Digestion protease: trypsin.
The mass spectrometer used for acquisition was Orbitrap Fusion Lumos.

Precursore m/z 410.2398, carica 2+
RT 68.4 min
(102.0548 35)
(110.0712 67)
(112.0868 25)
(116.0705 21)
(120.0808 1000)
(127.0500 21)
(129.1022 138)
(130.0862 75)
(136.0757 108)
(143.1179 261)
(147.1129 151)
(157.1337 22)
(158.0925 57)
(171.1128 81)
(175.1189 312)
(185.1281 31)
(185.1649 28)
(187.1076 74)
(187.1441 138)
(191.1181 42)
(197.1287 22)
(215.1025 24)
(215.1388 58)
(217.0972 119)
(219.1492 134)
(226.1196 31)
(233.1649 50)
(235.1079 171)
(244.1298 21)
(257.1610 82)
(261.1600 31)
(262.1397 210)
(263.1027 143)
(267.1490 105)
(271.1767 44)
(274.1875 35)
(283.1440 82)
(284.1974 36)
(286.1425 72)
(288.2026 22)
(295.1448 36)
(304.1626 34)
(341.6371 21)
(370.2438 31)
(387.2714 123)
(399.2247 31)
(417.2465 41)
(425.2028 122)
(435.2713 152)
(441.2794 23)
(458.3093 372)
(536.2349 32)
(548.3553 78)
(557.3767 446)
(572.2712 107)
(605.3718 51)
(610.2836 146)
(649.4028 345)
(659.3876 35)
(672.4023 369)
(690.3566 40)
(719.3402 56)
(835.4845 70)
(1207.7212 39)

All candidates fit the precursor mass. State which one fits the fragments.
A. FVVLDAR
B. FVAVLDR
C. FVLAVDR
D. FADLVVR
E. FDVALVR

E, i.e. FDVALVR.

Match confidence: 0.99
Matched peaks: 112.09 = R-NH3 immonium, 120.08 = F immonium, 143.12 = internal VA-CO, 157.13 = internal AL-CO, 158.09 = y1-NH3, 171.11 = internal VA, 175.12 = y1, 185.13 = internal AL, 187.11 = internal DV-CO, 215.10 = internal DV, 235.11 = a2, 257.16 = y2-NH3, 263.10 = b2, 274.19 = y2, 284.20 = internal VAL, 286.14 = internal DVA, 370.24 = y3-NH3, 387.27 = y3, 399.22 = internal DVAL, 441.28 = y4-NH3, 458.31 = y4, 557.38 = y5, 672.40 = y6